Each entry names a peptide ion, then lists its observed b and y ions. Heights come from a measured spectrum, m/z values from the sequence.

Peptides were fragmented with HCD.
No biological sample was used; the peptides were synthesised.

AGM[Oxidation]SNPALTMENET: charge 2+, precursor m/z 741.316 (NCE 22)
120.066(5.05) [y1]
249.108(5.42) [y2]
276.101(6.16) [b3]
363.151(19.53) [y3]
477.176(47.12) [b5]
492.194(7.51) [y4]
623.234(35.25) [y5]
645.266(29.30) [b7]
724.282(74.02) [y6]
758.350(100.00) [b8]
837.366(17.70) [y7]
859.398(38.82) [b9]
990.438(19.97) [b10]
1005.456(68.55) [y9]
1119.481(20.12) [b11]
1119.499(20.12) [y10]
1233.524(13.21) [b12]

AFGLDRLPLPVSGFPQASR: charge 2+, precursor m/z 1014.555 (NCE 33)
175.119(20.41) [y1]
219.113(3.64) [b2]
276.134(10.49) [b3]
558.299(13.37) [y5]
660.346(29.35) [b6]
705.368(4.03) [y6]
762.389(4.38) [y7]
762.936(100.00) [y14(2+)]
773.430(11.64) [b7]
820.449(3.66) [y15(2+)]
849.421(8.10) [y8]
983.567(21.23) [b9]
1045.542(34.35) [y10]
1158.627(4.11) [y11]
1179.688(8.38) [b11]
1255.679(71.63) [y12]
1323.742(6.21) [b13]
1368.763(20.81) [y13]
1470.810(18.31) [b14]

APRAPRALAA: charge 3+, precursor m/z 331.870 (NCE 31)
161.092(12.10) [y2]
169.097(2.37) [b2]
325.198(100.00) [b3]
360.717(62.74) [b7(2+)]
396.235(5.66) [b4]
413.256(1.64) [y8(2+)]
417.259(78.42) [b8(2+)]
452.777(24.89) [b9(2+)]
461.783(13.21) [y9(2+)]
598.367(1.69) [y6]
669.404(1.28) [y7]
720.426(4.57) [b7]
833.510(8.68) [b8]

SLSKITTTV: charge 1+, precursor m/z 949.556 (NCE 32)
201.123(15.73) [b2]
219.134(4.01) [y2]
288.155(15.14) [b3]
416.250(35.82) [b4]
421.229(1.73) [y4]
529.334(100.00) [b5]
630.382(40.33) [b6]
662.408(7.17) [y6]
731.430(18.32) [b7]
749.440(10.11) [y7]
832.477(10.49) [b8]

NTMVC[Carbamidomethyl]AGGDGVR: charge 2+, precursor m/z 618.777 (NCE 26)
175.119(2.80) [y1]
216.098(35.79) [b2]
331.209(6.48) [y3]
347.138(27.49) [b3]
396.177(6.42) [y8(2+)]
445.711(4.66) [y9(2+)]
446.207(17.90) [b4]
446.236(1.26) [y4]
503.257(4.94) [y5]
511.231(10.88) [y10(2+)]
560.279(25.44) [y6]
561.755(4.36) [y11(2+)]
606.237(1.87) [b5]
631.316(23.75) [y7]
677.275(1.82) [b6]
791.346(100.00) [y8]
890.415(60.35) [y9]
1021.455(39.84) [y10]
1122.503(1.68) [y11]

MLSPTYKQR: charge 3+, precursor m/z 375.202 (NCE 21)
175.119(2.78) [y1]
245.132(6.57) [b2]
303.178(2.53) [y2]
348.195(3.22) [y5(2+)]
396.722(52.00) [y6(2+)]
440.238(100.00) [y7(2+)]
496.780(63.53) [y8(2+)]
594.336(5.26) [y4]
695.383(5.28) [y5]
792.436(9.66) [y6]

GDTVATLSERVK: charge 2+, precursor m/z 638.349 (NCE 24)
147.113(14.36) [y1]
246.181(9.44) [y2]
274.103(36.28) [b3]
373.172(12.83) [b4]
444.209(12.13) [b5]
452.267(12.67) [y8(2+)]
501.801(14.01) [y9(2+)]
552.325(68.41) [y10(2+)]
618.357(45.73) [y5]
731.441(30.32) [y6]
832.489(71.92) [y7]
903.526(100.00) [y8]

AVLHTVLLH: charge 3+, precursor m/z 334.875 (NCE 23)
156.077(49.66) [y1]
171.113(16.71) [b2]
269.161(10.03) [y2]
360.214(68.07) [y6(2+)]
382.245(9.14) [y3]
416.756(100.00) [y7(2+)]
466.290(42.85) [y8(2+)]
481.313(7.35) [y4]
522.303(1.49) [b5]
582.361(47.66) [y5]
719.420(9.19) [y6]